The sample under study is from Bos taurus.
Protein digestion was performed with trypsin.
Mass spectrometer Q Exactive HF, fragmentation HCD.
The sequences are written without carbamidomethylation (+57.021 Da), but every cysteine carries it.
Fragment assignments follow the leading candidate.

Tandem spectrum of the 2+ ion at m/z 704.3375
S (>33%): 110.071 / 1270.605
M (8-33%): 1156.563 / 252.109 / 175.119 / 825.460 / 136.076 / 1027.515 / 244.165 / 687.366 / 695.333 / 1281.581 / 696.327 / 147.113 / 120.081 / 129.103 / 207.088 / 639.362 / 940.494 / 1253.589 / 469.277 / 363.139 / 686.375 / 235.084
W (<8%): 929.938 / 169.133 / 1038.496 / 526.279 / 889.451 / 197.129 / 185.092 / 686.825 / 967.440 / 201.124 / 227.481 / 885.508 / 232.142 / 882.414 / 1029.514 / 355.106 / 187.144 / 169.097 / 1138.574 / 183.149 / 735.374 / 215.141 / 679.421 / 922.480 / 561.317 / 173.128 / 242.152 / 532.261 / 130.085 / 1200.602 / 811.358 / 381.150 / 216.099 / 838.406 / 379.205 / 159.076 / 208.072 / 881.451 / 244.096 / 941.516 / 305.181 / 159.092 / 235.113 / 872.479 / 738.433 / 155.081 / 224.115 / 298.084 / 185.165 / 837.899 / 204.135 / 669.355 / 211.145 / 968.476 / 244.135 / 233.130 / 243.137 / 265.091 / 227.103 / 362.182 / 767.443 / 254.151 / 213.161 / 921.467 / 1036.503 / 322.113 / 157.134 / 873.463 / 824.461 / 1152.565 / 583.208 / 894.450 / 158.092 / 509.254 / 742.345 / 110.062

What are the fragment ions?
175.119 → y1 +R
232.142 → y2 +G
379.205 → y3 +F
526.279 → y4 +F
639.362 → y5 +L
738.433 → y6 +V
825.460 → y7 +S
940.494 → y8 +D
1027.515 → y9 +S
1156.563 → y10 +E
1270.605 → y11 +N
252.109 → b2 +HN
381.150 → b3 +E
583.208 → b5 +SD
158.092 → y1-NH3
362.182 → y3-NH3
509.254 → y4-NH3
922.480 → y8-H2O
1138.574 → y10-H2O
1253.589 → y11-NH3
235.084 → b2-NH3
363.139 → b3-H2O
224.115 → a2
695.333 → parent-H2O²⁺
185.165 → VL-CO internal
213.161 → VL internal
110.071 → H immonium
120.081 → F immonium

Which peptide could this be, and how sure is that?
HNESDSVLFFGR, probability 99%

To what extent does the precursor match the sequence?
Calculated m/z: 704.3362; error: +1.8 ppm.

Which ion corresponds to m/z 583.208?
Peak m/z 583.208 -> b5: the first 5 residues (HNESD), charge 1+.

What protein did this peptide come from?
Serpin family B member 13 (SERPINB13, E1BIP8), residues 369 to 380; it is shared, with other genes numbering 1.